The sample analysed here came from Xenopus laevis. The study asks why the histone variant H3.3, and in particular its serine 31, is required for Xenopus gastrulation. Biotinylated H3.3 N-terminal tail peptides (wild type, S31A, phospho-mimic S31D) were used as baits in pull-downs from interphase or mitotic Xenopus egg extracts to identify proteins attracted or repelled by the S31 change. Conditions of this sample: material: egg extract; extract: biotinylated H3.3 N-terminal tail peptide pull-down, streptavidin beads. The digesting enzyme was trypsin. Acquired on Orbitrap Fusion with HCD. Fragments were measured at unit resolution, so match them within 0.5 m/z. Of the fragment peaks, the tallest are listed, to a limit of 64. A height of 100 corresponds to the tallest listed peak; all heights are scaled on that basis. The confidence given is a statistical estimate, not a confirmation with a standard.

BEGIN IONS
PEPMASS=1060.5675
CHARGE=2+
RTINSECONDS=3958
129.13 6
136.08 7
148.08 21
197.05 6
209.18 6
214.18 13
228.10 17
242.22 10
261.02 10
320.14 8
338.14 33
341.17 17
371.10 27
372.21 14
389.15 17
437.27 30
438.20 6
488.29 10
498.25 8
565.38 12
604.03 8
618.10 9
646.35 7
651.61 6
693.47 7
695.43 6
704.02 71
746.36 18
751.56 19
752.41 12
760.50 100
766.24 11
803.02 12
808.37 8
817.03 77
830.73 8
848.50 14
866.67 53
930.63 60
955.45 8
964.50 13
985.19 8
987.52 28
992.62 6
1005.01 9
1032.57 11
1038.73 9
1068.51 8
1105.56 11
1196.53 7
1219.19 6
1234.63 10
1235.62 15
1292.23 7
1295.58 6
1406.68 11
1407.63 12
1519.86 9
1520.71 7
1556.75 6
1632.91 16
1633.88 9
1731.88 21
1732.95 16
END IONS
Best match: SLHVKPGETVGEGDLLVQLE
Estimated confidence: confident
Elemental formula: C93H154N24O32; Mass error: +2.0 ppm; Intensity explained: 63%; Backbone bonds with an ion: 13 of 19; Precursor neutral mass: 2119.120 Da
Annotation:
148.08: y1+
261.02: y2+
320.14: b3-H2O+
338.14: b3+
389.15: y3+
437.27: b4+
438.20: b4+ M+1
488.29: y4+
565.38: b5+
618.10: b12++
646.35: b13++
704.02: b14++
760.50: b15++
817.03: b16++
848.50: b8+
866.67: b17++
930.63: b18++
1105.56: b11+
1234.63: b12+
1406.68: b14+
1407.63: b14+ M+1
1519.86: b15+
1520.71: b15+ M+1
1632.91: b16+
1633.88: b16+ M+1
1731.88: b17+
1732.95: b17+ M+1